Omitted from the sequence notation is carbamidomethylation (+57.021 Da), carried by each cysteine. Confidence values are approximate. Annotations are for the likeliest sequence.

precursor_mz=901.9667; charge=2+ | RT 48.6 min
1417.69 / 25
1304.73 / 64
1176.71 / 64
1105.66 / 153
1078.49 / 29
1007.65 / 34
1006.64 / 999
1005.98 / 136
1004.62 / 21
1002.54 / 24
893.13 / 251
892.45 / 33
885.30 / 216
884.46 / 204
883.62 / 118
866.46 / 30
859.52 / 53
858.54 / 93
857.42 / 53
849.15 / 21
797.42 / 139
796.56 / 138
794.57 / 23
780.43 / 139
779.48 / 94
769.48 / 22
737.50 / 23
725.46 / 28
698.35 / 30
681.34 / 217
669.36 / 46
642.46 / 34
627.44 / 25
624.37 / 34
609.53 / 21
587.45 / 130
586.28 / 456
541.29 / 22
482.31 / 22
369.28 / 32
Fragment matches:
725.46,y6
796.56,y7 +A
1006.64,y9 +PI
1105.66,y10 +V
1176.71,y11 +A
1304.73,y12 +Q
627.44,b5
698.35,b6 +A
797.42,b7 +V
1007.65,b9 +PI
892.45,y8-NH3
369.28,b3-NH3
482.31,b4-NH3
681.34,b6-NH3
780.43,b7-NH3
769.48,a7
866.46,a8
779.48,b7-H2O or y7-NH3
893.13,prec-H2O 2+
Match: QEQIQAVPIANCQAAR[+6.0201]
Match confidence: 90%
Modified residues: a heavy SILAC label on R16; Error: -0.7 ppm; Cleavages seen: 6 of 15; From protein: Plectin (Plec, Q9QXS1); Residues: 1375-1390; Organism: Mus musculus; Neutral mass: 1801.919 Da; Order not fixed by the main ion series: Q1-I4, P8-I9, N11-R16

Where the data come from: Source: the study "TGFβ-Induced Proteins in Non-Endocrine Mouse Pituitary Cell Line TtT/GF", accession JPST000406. The specimen is from Mus musculus. Sample details: strain: TtT/GF; material: cultured cells; silac mix: vehicle (light) and TGFβ (heavy); fraction: fraction 9. The peptides come from proteins digested with trypsin. Acquisition instrument: LTQ Orbitrap. Fragment m/z values are accurate only to about 0.5.